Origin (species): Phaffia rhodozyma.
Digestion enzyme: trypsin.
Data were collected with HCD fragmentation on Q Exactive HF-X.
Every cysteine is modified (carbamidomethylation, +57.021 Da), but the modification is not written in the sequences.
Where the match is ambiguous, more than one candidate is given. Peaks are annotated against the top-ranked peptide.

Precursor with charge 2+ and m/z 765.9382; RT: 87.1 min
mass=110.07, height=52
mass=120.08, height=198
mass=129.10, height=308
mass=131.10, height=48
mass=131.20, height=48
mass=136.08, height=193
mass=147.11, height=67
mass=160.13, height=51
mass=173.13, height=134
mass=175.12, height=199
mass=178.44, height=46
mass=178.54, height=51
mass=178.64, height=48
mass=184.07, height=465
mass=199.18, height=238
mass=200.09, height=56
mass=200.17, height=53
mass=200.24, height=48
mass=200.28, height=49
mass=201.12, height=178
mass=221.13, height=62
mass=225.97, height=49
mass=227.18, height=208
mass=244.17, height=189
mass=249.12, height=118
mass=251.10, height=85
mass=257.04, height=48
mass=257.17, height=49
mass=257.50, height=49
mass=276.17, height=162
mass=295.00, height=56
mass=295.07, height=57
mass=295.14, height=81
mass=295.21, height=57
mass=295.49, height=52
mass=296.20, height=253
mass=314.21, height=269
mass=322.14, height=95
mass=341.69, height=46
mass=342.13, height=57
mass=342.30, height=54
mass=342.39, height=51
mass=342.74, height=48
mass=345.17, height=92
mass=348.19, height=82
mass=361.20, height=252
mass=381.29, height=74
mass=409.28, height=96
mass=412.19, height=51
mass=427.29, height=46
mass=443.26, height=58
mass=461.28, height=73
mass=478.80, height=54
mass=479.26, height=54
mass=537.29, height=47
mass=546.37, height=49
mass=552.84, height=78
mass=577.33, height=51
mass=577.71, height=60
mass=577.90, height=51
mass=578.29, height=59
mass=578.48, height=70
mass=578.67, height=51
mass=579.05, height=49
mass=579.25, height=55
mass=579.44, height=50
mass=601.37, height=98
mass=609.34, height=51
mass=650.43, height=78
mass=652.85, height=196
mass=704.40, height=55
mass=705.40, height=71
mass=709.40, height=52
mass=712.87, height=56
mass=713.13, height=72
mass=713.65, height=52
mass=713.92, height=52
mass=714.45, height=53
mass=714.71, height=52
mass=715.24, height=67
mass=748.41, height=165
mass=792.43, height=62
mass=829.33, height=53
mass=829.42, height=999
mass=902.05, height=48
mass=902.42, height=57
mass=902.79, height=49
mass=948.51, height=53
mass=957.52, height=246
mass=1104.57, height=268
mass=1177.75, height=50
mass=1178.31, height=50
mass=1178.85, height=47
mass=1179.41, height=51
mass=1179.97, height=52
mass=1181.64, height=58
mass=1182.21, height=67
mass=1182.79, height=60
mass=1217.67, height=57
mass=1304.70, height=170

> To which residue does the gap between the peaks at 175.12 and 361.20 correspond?
That is a gap of 186.08, so it matches tryptophan (W) (residue mass 186.08).

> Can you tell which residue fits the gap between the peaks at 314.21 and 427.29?
A difference of 113.08 is observed; it matches leucine or isoleucine (L/I), residue mass 113.08.

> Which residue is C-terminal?
Residue: arginine (R).

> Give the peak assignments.
y1 = 175.12; y2 = 361.20; y6 = 829.42; y7 = 957.52; y7^2 = 479.26; y8 = 1104.57; y9 = 1217.67; y9^2 = 609.34; y10 = 1304.70; y10^2 = 652.85; y11^2 = 709.40; b2 = 227.18; b3 = 314.21; b4 = 427.29; b3-H2O = 296.20; b4-H2O = 409.28; b10-NH3^2 = 577.33; a2 = 199.18; int(SLF) = 348.19; int(LSLF) = 461.28; immonium F = 120.08

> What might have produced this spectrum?
LLSLFKPIEEWR (prob. 0.99)

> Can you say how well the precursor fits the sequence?
Expected m/z 765.9376; deviation +0.8 ppm.

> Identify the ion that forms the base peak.
Identity of m/z 829.42: y6 - the last 6 residues (PIEEWR), charge 1+.

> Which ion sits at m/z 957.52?
Peak at m/z 957.52, assigned y7: the last 7 residues (KPIEEWR), charge 1+.

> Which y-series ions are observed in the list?
y1, y2, y6, y7, y8, y9, y10 and y11.